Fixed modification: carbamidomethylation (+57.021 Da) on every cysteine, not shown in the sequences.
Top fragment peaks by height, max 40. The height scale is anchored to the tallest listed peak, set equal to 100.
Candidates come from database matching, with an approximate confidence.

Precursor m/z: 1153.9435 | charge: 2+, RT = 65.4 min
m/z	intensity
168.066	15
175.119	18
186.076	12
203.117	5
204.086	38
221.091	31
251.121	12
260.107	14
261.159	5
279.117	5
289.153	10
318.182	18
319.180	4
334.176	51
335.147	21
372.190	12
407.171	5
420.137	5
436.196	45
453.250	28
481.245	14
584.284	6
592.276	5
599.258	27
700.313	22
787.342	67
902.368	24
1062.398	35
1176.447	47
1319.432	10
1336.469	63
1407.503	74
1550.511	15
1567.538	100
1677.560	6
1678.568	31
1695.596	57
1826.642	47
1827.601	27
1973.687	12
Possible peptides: {"YGLFMQCACNCDSTYTCR": "99%"}
Chemical formula: C93H139N27O32S5
Matched intensity: 87%
Bonds covered: 16 of 17
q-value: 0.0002
Protein: Uncharacterized protein (DPMN_031324, A0A9D4RH80)
Species: Dreissena polymorpha
Measured neutral mass: 2305.872 Da
Peak annotations: 175.119 -> y1; 221.091 -> b2; 251.121 -> int(FM-CO); 260.107 -> int(MQ); 261.159 -> int(LF); 279.117 -> int(FM); 318.182 -> int(GLF); 334.176 -> b3; 335.147 -> y2; 407.171 -> int(FMQ); 420.137 -> int(MQC); 436.196 -> y3; 453.250 -> a4; 481.245 -> b4; 599.258 -> y4; 700.313 -> y5; 787.342 -> y6; 902.368 -> y7; 1062.398 -> y8; 1176.447 -> y9; 1319.432 -> y10-NH3; 1336.469 -> y10; 1407.503 -> y11; 1550.511 -> y12-NH3; 1567.538 -> y12; 1678.568 -> y13-NH3; 1695.596 -> y13; 1826.642 -> y14; 1973.687 -> y15

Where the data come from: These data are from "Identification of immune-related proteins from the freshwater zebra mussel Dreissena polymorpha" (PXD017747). Organism(s): Dreissena polymorpha. Protein cleavage by trypsin. Instrument = Q Exactive HF.